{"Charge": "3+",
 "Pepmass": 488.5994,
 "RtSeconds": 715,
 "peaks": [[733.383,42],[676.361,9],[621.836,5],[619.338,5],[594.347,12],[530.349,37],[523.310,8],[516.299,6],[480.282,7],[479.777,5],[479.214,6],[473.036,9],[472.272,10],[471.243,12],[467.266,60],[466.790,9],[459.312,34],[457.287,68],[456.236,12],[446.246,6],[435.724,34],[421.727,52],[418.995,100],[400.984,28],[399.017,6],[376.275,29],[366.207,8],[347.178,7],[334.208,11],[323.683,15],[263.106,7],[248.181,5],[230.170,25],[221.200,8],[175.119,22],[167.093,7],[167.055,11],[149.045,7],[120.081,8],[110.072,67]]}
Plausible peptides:
#1 (+229.16)-NQFGGHAM(+15.99)K(+229.16) | confident
Modified residues: a TMT 6/10/11-plex tag on the N-terminus, oxidation on M8 and a TMT 6/10/11-plex tag on K9
Chemical formula: C58[13C]8H104N16[15N]2O17S
Intensity explained: 50%
Cleavages seen: 7 of 8
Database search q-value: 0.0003
Explained peaks:
ion	m/z
immonium H	110.072
immonium F	120.081
tag ion	230.170
y4-CH4SO^2+	334.208
y4^2+	366.207
y1	376.275
b6^2+	435.724
y2-CH4SO	459.312
parent-CH4SO^3+	467.266
b7^2+	471.243
b2	472.272
y2	523.310
y3-CH4SO	530.349
y3	594.347
b3	619.338
b4	676.361
b5	733.383

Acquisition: Taxon: Oceanidesulfovibrio marinus. Sample conditions: run type: fraction series; strain: CS1; material: cells. Peptides were generated by digestion with trypsin. Fragmentation: HCD; instrument: Q Exactive Plus.